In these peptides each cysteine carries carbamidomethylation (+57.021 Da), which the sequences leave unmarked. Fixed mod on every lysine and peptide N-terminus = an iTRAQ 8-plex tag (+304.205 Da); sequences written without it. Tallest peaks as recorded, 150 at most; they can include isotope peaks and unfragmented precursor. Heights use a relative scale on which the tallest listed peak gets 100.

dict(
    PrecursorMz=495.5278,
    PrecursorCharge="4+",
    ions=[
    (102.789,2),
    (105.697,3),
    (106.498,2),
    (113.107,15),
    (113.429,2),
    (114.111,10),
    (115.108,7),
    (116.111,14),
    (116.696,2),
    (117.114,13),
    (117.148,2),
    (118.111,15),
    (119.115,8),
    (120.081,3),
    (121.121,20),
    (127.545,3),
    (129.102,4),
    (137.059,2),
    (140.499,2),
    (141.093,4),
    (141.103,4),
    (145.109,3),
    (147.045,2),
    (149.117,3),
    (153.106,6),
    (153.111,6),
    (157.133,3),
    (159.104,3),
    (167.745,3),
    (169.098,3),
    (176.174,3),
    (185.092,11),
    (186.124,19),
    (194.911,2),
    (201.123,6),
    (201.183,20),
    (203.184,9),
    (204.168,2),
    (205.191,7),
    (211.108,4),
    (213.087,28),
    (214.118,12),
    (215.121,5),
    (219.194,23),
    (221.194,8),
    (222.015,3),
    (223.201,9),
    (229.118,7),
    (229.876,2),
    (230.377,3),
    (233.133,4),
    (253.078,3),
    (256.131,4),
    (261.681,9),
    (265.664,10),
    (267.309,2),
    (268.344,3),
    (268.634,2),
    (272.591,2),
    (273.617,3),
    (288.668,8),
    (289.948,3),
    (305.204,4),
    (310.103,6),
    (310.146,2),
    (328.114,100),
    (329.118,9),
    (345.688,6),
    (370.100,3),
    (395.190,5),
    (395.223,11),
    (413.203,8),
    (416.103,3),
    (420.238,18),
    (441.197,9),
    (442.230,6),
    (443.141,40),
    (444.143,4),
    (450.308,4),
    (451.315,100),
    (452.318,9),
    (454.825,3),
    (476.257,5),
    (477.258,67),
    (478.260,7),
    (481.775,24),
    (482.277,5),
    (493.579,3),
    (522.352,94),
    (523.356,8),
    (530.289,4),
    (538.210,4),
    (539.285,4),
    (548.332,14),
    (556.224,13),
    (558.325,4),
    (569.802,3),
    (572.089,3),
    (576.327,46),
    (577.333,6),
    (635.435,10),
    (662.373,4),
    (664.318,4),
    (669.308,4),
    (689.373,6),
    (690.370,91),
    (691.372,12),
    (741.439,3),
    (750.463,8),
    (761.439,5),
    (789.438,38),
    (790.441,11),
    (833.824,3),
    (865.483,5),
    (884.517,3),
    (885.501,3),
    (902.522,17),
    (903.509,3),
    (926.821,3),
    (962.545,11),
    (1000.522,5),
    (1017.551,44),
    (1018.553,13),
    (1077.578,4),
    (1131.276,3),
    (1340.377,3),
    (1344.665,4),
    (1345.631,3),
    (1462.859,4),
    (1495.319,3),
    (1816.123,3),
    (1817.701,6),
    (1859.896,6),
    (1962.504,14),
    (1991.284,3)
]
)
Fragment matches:
451.32 → y1
328.11 → internal DPD
522.35 → y2
690.37 → b4
477.26 → b2
576.33 → b3
1017.55 → b7
443.14 → internal DPDD
789.44 → b5
213.09 → internal DP
481.78 → y6 2+
121.12 → reporter
186.12 → internal VN-CO
420.24 → b1
902.52 → b6
118.11 → reporter
113.11 → reporter
548.33 → a3
116.11 → reporter
1018.55 → b7 iso1
117.11 → reporter
691.37 → b4 iso1
214.12 → internal VN
790.44 → b5 iso1
962.55 → y6
185.09 → internal DP-CO
114.11 → reporter
635.44 → y3
452.32 → y1 iso1
329.12 → internal DPD iso1
441.20 → internal LDPD
261.68 → y2 2+
119.12 → reporter
523.36 → y2 iso1
750.46 → y4
115.11 → reporter
229.12 → internal LD
478.26 → b2 iso1
201.12 → internal LD-CO
442.23 → internal NVLD
577.33 → b3 iso1
865.48 → y5
482.28 → y6 2+ iso1
1000.52 → b7-NH3
761.44 → a5
539.29 → y7 2+
530.29 → y7-H2O 2+
662.37 → a4
1077.58 → y7
558.33 → b3-H2O
444.14 → internal DPDD iso1
1344.67 → b10
885.50 → b6-NH3
884.52 → b6-H2O
Likeliest peptide: DGVNVLDPDDLAK (99%)
Modifications: only the fixed ones; Explained intensity: 74%; Bond coverage: 12 of 12; Precursor neutral mass: 1978.082 Da; Order taken from the database: none

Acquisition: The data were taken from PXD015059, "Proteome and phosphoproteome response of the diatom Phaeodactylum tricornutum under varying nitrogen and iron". The sample was prepared from Phaeodactylum tricornutum. These spectra were measured on LTQ Orbitrap Velos.